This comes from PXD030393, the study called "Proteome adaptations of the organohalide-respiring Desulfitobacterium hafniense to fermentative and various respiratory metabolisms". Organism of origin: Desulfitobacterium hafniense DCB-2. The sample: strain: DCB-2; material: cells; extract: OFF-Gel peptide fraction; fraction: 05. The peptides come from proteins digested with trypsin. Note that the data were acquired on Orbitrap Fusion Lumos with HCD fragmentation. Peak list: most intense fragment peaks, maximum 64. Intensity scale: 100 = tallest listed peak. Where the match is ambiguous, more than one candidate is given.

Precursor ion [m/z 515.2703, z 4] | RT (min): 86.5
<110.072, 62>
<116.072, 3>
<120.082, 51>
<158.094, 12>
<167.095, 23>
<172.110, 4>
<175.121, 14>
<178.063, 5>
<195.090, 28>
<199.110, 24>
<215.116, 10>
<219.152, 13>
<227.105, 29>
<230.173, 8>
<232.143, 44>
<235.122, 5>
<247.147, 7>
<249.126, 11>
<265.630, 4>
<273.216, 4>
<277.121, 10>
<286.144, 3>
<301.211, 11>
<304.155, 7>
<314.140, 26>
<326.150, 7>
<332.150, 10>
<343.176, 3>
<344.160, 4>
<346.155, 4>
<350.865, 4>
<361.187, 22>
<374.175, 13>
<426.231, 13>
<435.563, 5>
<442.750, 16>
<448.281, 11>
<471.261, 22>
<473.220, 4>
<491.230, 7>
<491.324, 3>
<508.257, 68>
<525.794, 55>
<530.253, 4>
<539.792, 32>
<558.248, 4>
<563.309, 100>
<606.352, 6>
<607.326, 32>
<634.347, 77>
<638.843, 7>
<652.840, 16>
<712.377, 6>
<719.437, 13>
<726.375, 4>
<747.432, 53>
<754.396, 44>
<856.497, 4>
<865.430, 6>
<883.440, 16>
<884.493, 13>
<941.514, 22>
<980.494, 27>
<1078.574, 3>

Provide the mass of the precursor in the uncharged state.
2057.052 Da [(m/z − 1.00728) × 4].

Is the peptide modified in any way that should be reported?
Yes, record a TMT 6/10/11-plex tag on the N-terminus.

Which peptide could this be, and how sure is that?
[TMT6plex]-AFDAIHGHPEFVFEGR - almost certain

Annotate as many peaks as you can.
| m/z | ion |
|---|---|
| 110.072 | imm. H |
| 120.082 | imm. F |
| 158.094 | y1-NH3 |
| 167.095 | int(HG-CO) |
| 175.121 | y1 |
| 195.090 | int(HG) |
| 199.110 | int(PE-CO) |
| 215.116 | y2-NH3 |
| 219.152 | int(FV-CO) |
| 227.105 | int(PE) |
| 230.173 | intact tag |
| 232.143 | y2 |
| 235.122 | int(HP) |
| 247.147 | int(FV) |
| 249.126 | int(EF-CO) |
| 273.216 | a1 |
| 277.121 | int(EF) |
| 301.211 | b1 |
| 332.150 | int(HGH) |
| 343.176 | y3-H2O |
| 344.160 | y3-NH3 |
| 361.187 | y3 |
| 374.175 | int(PEF) |
| 435.563 | b10^3 |
| 442.750 | b6^2 |
| 448.281 | b2 |
| 471.261 | b7^2 |
| 491.230 | y4-NH3 |
| 508.257 | y4 |
| 539.792 | b8^2 |
| 563.309 | b3 |
| 606.352 | a4 |
| 607.326 | y5 |
| 634.347 | b4 |
| 652.840 | b10^2 |
| 719.437 | a5 |
| 726.375 | b11^2 |
| 747.432 | b5 |
| 754.396 | y6 |
| 856.497 | a6 |
| 865.430 | y7-H2O |
| 883.440 | y7 |
| 884.493 | b6 |
| 941.514 | b7 |
| 980.494 | y8 |
| 1078.574 | b8 |